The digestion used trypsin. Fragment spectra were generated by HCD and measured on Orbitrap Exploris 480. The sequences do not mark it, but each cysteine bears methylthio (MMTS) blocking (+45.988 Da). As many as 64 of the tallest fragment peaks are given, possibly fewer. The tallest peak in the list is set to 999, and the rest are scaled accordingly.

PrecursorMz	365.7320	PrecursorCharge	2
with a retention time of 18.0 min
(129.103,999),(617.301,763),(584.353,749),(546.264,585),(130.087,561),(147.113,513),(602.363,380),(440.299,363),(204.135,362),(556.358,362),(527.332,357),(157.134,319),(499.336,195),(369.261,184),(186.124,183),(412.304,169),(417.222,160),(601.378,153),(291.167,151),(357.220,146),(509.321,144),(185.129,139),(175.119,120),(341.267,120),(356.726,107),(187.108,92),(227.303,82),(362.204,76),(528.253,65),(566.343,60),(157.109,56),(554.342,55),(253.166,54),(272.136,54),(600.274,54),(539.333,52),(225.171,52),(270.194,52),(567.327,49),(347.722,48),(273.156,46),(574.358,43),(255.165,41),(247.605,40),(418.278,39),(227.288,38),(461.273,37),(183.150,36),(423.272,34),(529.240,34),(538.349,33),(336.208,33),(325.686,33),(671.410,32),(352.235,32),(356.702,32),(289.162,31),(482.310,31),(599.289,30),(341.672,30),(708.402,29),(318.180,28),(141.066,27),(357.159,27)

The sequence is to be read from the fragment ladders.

The precursor m/z of 365.7320 at charge 2+ translates to a neutral mass of 729.449 Da.

y ladder (C-terminus first), start = water + proton (19.018):
y1 147.113: +128.095 = K
y2 204.135: +57.022 = G
y3 291.167: +87.032 = S
y4 362.204: +71.037 = A
y5 461.273: +99.069 = V
y6 574.358: +113.085 = L/I
Going from the last y ion to the whole peptide (MH+): 156.10 = R

Reading the b ions from the N-terminus, with a proton (1.007) as the start:
b2 270.194: +269.187 = a mass that would fit L/I + R
b3 369.261: +99.067 = V
b4 440.299: +71.038 = A
b5 527.332: +87.033 = S
b6 584.353: +57.021 = G
Delta mass, final b ion to full peptide (MH+ minus water): 128.09 = K

RLVASGK matches; calculated mass 729.450 Da. The mass differences alone cannot distinguish L from I.

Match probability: 99%
Peak annotations: [(129.10, "y1-H2O"), (130.09, "y1-NH3"), (147.11, "y1"), (186.12, "y2-H2O"), (187.11, "y2-NH3"), (204.14, "y2"), (253.17, "b2-NH3"), (255.17, "b5-H2O^2+"), (270.19, "b2"), (273.16, "y3-H2O"), (291.17, "y3"), (341.27, "a3"), (352.24, "b3-NH3"), (356.73, "precursor-H2O^2+"), (357.22, "precursor-NH3^2+"), (362.20, "y4"), (369.26, "b3"), (412.30, "a4"), (423.27, "b4-NH3"), (440.30, "b4"), (461.27, "y5"), (499.34, "a5"), (509.32, "b5-H2O"), (527.33, "b5"), (556.36, "a6"), (566.34, "b6-H2O"), (567.33, "b6-NH3"), (574.36, "y6"), (584.35, "b6")]